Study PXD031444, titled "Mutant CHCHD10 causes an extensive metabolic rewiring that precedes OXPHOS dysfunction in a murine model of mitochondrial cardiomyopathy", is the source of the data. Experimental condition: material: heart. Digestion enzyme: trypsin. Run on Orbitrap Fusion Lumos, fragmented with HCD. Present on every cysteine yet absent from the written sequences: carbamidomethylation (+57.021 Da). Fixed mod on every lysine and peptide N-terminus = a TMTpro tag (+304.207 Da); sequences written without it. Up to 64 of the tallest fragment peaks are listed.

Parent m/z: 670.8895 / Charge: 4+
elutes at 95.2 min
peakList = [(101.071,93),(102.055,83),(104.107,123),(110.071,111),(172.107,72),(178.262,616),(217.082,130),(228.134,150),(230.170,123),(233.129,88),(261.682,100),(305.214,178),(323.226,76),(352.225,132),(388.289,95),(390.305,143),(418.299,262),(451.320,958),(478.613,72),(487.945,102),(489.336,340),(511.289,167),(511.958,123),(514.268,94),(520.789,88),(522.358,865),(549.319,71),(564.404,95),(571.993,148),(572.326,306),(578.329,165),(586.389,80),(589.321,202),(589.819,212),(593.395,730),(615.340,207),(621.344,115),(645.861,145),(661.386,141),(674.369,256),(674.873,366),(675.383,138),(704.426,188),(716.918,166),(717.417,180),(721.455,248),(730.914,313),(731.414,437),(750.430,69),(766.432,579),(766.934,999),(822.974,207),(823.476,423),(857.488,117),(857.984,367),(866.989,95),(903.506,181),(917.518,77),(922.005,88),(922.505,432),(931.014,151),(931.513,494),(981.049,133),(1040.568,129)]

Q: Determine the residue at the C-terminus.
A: It is lysine (K).

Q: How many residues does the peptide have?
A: 19 amino acid residues.

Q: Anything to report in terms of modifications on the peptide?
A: No modifications to list.

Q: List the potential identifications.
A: IQDLEHHLGLALSEVQAAK
ID confidence: 0.99

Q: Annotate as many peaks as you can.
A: [(101.071, "Imm-Q"), (102.055, "Imm-E"), (110.071, "Imm-H"), (217.082, "int SE"), (228.134, "int VQ"), (261.682, "y2++"), (305.214, "cleaved tag"), (390.305, "a1+"), (418.299, "b1+"), (451.320, "y1+"), (511.289, "b11+++"), (520.789, "b6++"), (522.358, "y2+"), (589.321, "b7++"), (589.819, "b7++ 13C"), (593.395, "y3+"), (645.861, "b8++"), (661.386, "b3+"), (674.369, "b9++"), (674.873, "b9++ 13C"), (704.426, "y4-NH3+"), (721.455, "y4+"), (730.914, "b10++"), (731.414, "b10++ 13C"), (766.432, "b11++"), (766.934, "b11++ 13C"), (822.974, "b12++"), (857.488, "b13-H2O++"), (857.984, "b13-NH3++"), (903.506, "b5+"), (922.005, "b14-H2O++"), (922.505, "b14-NH3++"), (931.014, "b14++"), (1040.568, "b6+")]